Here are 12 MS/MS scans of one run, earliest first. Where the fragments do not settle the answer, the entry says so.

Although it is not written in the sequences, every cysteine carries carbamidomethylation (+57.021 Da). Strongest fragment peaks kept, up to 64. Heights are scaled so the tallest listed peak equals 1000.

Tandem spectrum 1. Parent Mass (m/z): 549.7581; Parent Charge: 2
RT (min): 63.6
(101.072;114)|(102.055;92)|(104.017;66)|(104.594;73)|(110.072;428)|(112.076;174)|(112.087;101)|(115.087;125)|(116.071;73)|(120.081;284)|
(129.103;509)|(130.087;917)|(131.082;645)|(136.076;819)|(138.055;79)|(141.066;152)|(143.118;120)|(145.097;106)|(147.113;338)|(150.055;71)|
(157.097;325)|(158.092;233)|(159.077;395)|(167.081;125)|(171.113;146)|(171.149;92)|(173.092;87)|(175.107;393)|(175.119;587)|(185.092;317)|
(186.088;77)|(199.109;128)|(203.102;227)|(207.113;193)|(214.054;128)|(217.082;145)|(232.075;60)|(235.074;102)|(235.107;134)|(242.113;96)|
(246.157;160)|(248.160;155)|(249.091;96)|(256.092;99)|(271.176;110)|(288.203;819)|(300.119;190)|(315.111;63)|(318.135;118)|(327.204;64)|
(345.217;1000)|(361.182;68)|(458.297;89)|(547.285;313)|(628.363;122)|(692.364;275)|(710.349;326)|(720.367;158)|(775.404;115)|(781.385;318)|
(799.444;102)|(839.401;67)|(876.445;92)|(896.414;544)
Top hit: TTDAYSDGLR [95%]
Modifications: none; Matched intensity: 36%; Bonds covered: 6 of 9; Residues whose order the peaks leave open: S6-G8
Interpreted peaks: 175.119 is y1 +R | 288.203 is y2 +L | 547.285 is y5 +SDG | 710.349 is y6 +Y | 781.385 is y7 +A | 896.414 is y8 +D | 203.102 is b2 +TT | 158.092 is y1-NH3 | 271.176 is y2-NH3 | 185.092 is b2-H2O | 300.119 is b3-H2O | 175.107 is a2 | 112.087 is imm. R-NH3 | 136.076 is imm. Y

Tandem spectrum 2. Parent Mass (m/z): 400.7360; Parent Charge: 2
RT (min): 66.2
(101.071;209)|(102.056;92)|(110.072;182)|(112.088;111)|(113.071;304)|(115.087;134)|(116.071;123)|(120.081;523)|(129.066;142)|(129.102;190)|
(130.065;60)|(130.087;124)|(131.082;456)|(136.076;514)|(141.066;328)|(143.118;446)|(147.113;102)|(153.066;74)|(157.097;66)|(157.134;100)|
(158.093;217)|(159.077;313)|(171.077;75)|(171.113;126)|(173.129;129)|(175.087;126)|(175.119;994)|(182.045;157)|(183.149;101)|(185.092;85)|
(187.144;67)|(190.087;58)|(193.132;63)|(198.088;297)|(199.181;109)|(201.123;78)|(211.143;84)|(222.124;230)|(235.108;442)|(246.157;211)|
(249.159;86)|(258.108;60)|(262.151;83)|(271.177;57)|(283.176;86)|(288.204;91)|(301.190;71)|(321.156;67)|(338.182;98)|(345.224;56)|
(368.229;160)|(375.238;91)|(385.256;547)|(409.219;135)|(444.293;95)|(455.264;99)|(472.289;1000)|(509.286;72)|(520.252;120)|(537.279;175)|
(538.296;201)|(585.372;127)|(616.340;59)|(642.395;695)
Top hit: GTGISPLR [98%]
Modifications: none; Matched intensity: 53%; Bonds covered: 6 of 7; Residues whose order the peaks leave open: G1-T2
Interpreted peaks: 175.119 is y1 +R | 288.204 is y2 +L | 385.256 is y3 +P | 472.289 is y4 +S | 585.372 is y5 +I | 642.395 is y6 +G | 159.077 is b2 +GT | 158.093 is y1-NH3 | 271.177 is y2-NH3 | 368.229 is y3-NH3 | 455.264 is y4-NH3 | 141.066 is b2-H2O | 198.088 is b3-H2O | 131.082 is a2 | 143.118 is int GI-CO | 157.097 is int SP-CO | 171.113 is int GI | 173.129 is int IS-CO | 183.149 is int PL-CO | 185.092 is int SP | 201.123 is int IS | 211.143 is int PL | 112.088 is imm. R-NH3

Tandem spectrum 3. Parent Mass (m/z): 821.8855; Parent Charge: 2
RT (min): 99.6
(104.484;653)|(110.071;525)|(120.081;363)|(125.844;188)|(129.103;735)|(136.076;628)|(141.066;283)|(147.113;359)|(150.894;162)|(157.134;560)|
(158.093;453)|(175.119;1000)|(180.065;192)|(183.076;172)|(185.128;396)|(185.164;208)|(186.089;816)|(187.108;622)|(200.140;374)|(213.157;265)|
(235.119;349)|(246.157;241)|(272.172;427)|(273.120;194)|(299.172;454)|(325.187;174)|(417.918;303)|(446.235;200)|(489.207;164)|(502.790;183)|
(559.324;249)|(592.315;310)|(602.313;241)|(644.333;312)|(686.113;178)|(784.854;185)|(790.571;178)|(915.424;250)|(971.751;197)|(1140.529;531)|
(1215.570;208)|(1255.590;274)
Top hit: VEADDHFQVVCPAR [40%]
Interpreted peaks: 175.119 is y1 +R | 246.157 is y2 +A | 602.313 is y5 +VCP | 1140.529 is b10 | 158.093 is y1-NH3 | 110.071 is imm. H | 120.081 is imm. F

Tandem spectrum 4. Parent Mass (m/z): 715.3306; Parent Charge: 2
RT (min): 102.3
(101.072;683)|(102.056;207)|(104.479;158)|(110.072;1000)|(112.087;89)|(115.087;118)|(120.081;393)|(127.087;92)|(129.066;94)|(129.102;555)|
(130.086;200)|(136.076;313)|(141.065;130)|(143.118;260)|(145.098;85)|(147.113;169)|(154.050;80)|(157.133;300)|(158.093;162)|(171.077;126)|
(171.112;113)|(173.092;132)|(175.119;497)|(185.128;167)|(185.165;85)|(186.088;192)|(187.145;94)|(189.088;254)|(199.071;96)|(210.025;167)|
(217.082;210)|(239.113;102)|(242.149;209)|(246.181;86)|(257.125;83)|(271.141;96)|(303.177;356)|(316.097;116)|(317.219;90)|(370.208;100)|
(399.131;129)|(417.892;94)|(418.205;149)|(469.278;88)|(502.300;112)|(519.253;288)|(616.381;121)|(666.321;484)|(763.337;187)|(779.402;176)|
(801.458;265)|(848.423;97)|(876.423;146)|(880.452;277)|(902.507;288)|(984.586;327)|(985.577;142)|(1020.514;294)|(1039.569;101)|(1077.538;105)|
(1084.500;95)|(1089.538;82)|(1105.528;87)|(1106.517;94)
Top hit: no reliable match
A peptide near this m/z would explain some peaks: SEQGM(+15.99)TLFTDAGR, 2+, precursor 714.82. Ions: 175.119 is y1 | 217.082 is b2 | 303.177 is y3 | 418.205 is y4 | 519.253 is y5 | 666.321 is y6 | 779.402 is y7 | 880.452 is y8

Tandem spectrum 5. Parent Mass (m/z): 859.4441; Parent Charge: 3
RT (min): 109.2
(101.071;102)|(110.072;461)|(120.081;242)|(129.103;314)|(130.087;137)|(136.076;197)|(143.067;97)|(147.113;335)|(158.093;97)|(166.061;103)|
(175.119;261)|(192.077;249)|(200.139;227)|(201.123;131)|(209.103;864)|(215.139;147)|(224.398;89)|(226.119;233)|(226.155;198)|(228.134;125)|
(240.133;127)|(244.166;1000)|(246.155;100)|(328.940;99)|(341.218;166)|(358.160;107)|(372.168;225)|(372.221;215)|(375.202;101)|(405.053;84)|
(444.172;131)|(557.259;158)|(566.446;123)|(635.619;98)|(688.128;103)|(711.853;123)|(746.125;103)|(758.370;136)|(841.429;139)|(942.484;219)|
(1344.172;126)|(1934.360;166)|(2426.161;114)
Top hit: AHYENGKKHDIEIVAINDLGDPK [90%]
Modifications: none; Matched intensity: 54%; Bonds covered: 7 of 22; Residues whose order the peaks leave open: A1-H2, E4-E12, I13-V14, A15-I16, N17-D21
Interpreted peaks: 147.113 is y1 +K | 244.166 is y2 +P | 758.370 is y7 | 942.484 is y9 +AI | 209.103 is b2 +AH | 372.168 is b3 +Y | 711.853 is b12++ | 129.103 is y1-H2O | 130.087 is y1-NH3 | 226.155 is y2-H2O | 200.139 is int IN-CO | 228.134 is int IN | 358.160 is int DIE | 110.072 is imm. H | 136.076 is imm. Y

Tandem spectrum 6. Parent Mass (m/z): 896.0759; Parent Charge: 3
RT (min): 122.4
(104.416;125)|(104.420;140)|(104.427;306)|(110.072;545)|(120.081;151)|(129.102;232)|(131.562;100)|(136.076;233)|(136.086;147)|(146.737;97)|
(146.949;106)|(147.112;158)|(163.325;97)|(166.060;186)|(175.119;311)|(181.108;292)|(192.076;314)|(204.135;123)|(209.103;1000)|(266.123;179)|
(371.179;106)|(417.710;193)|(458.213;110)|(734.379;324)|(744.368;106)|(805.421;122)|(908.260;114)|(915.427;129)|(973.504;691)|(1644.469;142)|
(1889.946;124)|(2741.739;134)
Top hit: unidentified

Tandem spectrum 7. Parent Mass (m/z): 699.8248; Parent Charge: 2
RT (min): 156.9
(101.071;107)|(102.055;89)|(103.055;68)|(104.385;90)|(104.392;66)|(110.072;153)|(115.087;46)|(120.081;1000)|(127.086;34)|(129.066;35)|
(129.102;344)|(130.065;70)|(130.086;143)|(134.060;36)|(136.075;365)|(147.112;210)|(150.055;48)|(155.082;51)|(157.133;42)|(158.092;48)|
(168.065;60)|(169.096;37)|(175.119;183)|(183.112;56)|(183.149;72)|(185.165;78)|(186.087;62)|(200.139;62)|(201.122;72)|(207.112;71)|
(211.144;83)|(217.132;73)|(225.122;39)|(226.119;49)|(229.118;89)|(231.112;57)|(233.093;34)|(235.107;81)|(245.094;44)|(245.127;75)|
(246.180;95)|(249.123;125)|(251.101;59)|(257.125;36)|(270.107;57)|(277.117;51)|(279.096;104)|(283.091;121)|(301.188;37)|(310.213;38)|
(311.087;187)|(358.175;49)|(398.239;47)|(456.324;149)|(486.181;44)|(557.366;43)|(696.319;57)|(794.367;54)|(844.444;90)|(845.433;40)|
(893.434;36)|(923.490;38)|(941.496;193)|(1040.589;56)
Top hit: not identified

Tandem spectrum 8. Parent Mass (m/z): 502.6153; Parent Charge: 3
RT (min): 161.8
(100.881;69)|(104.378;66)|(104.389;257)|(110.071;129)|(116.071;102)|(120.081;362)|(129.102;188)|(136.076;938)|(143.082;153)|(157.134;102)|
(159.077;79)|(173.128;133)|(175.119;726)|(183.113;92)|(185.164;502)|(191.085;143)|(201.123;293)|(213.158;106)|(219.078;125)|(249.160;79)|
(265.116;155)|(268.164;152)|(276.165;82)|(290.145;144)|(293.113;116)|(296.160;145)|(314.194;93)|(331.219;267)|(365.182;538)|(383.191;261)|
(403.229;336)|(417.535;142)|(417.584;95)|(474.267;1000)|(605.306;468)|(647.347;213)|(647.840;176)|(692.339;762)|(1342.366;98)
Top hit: VLYETVLELDRR [55%]
Interpreted peaks: 175.119 is y1 +R | 331.219 is y2 +R | 647.347 is y10++ | 213.158 is b2 +VL | 314.194 is y2-NH3 | 185.164 is a2 | 136.076 is imm. Y
Likely co-fragmented peptide: QAISMAIDR, 2+, precursor 502.76. Ions: 290.145 is y2 | 403.229 is y3 | 474.267 is y4 | 605.306 is y5 | 692.339 is y6

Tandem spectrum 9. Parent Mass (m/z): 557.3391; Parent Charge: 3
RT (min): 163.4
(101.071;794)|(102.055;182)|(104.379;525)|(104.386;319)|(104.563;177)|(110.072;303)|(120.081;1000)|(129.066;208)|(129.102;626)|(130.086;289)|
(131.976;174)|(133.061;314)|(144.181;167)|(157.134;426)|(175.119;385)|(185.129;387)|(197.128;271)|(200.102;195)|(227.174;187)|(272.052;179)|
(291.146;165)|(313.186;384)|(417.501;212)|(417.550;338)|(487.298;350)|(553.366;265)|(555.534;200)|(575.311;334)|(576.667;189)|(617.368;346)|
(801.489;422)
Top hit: no reliable match

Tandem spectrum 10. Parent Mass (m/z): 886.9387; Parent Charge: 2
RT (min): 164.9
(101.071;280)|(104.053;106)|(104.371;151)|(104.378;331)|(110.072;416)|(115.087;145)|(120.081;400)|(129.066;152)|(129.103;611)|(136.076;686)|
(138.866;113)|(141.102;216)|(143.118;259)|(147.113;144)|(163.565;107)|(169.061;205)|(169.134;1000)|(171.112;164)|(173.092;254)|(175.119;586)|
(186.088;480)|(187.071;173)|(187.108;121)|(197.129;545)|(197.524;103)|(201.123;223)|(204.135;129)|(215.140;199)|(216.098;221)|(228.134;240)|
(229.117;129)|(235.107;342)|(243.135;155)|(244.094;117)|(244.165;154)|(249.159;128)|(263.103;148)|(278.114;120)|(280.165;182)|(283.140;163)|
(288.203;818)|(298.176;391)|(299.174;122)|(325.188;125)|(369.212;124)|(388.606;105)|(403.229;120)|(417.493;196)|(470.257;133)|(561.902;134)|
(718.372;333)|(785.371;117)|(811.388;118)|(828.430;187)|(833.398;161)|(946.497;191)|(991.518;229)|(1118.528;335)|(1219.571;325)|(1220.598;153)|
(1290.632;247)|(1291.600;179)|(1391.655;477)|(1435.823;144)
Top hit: no reliable match

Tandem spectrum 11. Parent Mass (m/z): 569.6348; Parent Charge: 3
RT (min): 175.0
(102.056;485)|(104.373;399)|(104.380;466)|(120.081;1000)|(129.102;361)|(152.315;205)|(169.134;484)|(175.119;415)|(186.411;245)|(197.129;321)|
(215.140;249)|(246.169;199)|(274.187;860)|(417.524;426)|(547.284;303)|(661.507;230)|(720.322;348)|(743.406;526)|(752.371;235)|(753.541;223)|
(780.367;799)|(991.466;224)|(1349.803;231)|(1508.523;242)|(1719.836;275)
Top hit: RFEFAELAPVGTDVR [90%]
Modifications: none; Matched intensity: 56%; Bonds covered: 5 of 14; Residues whose order the peaks leave open: R1-E6, L7-A8, P9-V10, G11-D13
Interpreted peaks: 175.119 is y1 +R | 274.187 is y2 +V | 547.284 is y5 +GTD | 743.406 is y7 +PV | 780.367 is b6 | 752.371 is a6 | 169.134 is int PV-CO | 197.129 is int PV | 102.056 is imm. E | 120.081 is imm. F

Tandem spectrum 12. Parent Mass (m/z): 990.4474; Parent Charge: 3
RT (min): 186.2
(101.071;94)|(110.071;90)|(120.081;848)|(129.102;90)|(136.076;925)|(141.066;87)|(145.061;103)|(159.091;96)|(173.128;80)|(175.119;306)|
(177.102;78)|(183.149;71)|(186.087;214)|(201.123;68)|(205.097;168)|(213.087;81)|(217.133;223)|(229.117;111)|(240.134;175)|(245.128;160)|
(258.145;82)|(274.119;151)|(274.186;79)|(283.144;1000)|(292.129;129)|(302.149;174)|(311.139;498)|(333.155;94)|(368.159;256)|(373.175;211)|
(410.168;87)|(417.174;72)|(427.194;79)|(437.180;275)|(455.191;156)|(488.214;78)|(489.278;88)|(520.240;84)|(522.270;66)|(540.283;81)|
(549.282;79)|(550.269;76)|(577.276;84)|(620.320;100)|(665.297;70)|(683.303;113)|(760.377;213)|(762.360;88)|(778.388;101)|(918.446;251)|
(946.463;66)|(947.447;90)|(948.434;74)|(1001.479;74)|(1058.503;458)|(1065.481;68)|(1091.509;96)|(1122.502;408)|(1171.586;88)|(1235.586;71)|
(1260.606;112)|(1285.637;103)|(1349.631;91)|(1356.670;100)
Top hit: no peptide assigned

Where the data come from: Sampled organism(s): Bordetella bronchiseptica. Sample details: material: cells; medium: Stainer-Scholte medium. For digestion, trypsin was used. The mass spectrometer used for acquisition was Q Exactive.